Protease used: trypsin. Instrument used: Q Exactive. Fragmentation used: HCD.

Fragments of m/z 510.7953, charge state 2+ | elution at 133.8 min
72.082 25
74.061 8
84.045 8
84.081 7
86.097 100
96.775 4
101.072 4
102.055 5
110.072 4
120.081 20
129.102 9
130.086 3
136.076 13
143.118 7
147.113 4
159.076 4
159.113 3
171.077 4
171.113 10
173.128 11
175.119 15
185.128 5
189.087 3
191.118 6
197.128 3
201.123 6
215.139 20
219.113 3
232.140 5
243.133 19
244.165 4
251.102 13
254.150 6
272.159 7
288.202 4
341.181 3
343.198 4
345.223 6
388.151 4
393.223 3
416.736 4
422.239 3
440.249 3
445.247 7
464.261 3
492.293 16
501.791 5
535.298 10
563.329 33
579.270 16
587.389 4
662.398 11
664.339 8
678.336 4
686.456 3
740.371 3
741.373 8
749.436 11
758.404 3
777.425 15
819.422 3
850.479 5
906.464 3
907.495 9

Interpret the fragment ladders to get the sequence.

The precursor sits at m/z 510.7953 with charge 2+, so the neutral mass is 1019.576 Da.

Starting from water plus a proton (19.018), the y series reads from the C-terminus:
y1 175.119: +156.101 = R
y2 232.140: +57.021 = G
y3 345.223: +113.083 = L/I
y4 492.293: +147.070 = F
y5 563.329: +71.036 = A
y6 662.398: +99.069 = V
y7 749.436: +87.038 = S
y8 850.479: +101.043 = T
y9 907.495: +57.016 = G
Taking the last y ion from MH+ leaves 113.09 = L/I

The b-ion series, read from the N-terminus, with a start of 1.007 (one proton):
b2 171.113: +170.106 = maybe A + V, or G + L/I; order not shown
b3 272.159: +101.046 = T

The peptide assignment is LGTSVAFLGR, for which the calculated mass is 1019.576 Da. The ladders do not distinguish L from I.

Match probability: 99%
Peak assignments:
72.082 → imm V
74.061 → imm T
86.097 → imm L/I
120.081 → imm F
143.118 → a2
159.076 → internal GT
171.077 → internal TS-18
171.113 → b2
175.119 → y1
189.087 → internal TS
191.118 → internal AF-28
219.113 → internal AF
232.140 → y2
244.165 → a3
254.150 → b3-18
272.159 → b3
341.181 → b4-18
345.223 → y3
416.736 → y8-18^2
440.249 → b5-18
445.247 → y9-18^2
492.293 → y4
501.791 → p-18^2
563.329 → y5
662.398 → y6
749.436 → y7
850.479 → y8
907.495 → y9